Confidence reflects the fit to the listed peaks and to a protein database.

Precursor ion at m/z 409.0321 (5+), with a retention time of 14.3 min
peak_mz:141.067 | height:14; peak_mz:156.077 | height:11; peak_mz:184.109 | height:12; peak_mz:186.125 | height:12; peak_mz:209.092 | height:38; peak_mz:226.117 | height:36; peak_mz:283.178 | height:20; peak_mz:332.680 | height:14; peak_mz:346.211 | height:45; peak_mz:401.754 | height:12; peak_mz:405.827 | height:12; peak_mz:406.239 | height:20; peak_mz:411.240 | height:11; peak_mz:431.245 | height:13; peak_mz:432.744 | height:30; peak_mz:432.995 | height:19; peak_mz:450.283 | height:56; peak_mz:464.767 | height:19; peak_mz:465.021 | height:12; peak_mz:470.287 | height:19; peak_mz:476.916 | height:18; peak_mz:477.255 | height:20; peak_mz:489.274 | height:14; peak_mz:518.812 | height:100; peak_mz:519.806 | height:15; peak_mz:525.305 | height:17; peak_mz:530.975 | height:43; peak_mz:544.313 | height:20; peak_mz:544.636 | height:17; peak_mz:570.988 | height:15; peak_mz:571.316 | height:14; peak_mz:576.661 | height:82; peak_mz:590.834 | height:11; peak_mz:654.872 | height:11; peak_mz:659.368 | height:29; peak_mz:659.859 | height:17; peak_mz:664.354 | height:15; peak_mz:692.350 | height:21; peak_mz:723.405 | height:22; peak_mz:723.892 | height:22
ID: ANKPGKQSGHPKFPRVRH 99%
Modified residues: none | Elemental formula: C90H145N33O22 | Theoretical neutral mass: 2040.1242 Da | Error: -0.0 ppm | Cleavages seen: 10 of 17 | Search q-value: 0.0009 | Protein's organism: Homo sapiens | Observed mass: 2040.124 Da
Annotated peaks: 156.077 y1+, 186.125 GK internal, 226.117 b5-NH3++, 283.178 KPG internal, 346.211 y8+++, 406.239 b8++, 411.240 b4+, 470.287 y7++, 518.812 y8++, 525.305 y13+++, 544.313 b15+++, 576.661 y15+++, 659.368 y11++, 659.859 y11++ isotope, 723.405 y12++

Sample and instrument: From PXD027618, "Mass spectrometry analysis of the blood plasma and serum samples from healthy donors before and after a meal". Sample source (organism): Homo sapiens. Sample details: material: blood serum; clinical group: healthy; extract: endogenous peptides (below 10 kDa ultrafiltrate, C18 desalted). Digestion protocol: none (no protease). Instrument: Q Exactive HF.